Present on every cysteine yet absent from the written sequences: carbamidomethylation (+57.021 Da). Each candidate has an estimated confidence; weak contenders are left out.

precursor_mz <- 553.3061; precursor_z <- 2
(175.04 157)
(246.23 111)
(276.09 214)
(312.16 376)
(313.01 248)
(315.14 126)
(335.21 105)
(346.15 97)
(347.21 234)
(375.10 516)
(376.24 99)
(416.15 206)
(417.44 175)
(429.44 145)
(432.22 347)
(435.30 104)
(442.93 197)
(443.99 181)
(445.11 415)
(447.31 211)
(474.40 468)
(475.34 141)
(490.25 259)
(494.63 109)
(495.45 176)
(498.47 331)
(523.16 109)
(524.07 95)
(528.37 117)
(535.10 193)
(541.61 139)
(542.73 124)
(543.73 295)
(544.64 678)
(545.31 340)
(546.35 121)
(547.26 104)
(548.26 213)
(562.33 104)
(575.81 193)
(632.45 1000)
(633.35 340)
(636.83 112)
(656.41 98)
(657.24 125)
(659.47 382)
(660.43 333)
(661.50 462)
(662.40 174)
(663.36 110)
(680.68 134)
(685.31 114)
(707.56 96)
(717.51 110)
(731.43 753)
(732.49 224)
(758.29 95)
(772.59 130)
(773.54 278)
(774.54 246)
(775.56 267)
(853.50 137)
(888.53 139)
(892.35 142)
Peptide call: AGFVVSLEQR [secure, 99%]
Chemical formula: C49H80N14O15; Precursor mass error: +4.4 ppm; Bond coverage: 6 of 9; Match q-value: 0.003; Measured neutral mass: 1104.598 Da; Order not shown by the fragments: A1-F3, E8-Q9
Labelled peaks: 175.04: y1, 276.09: b3, 347.21: a4, 375.10: b4, 376.24: b4 M+1, 432.22: y3, 474.40: b5, 475.34: b5 M+1, 544.64: prec-H2O++, 545.31: y4, 546.35: y4 M+1, 632.45: y5, 633.35: y5 M+1, 656.41: b7-H2O, 731.43: y6, 732.49: y6 M+1

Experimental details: The sample material stems from Cutibacterium granulosum DSM 20700. Cleaved with trypsin. Acquisition details: instrument Orbitrap Fusion Lumos, fragmentation CID. Low-resolution MS/MS; allow 0.5 m/z on fragment masses.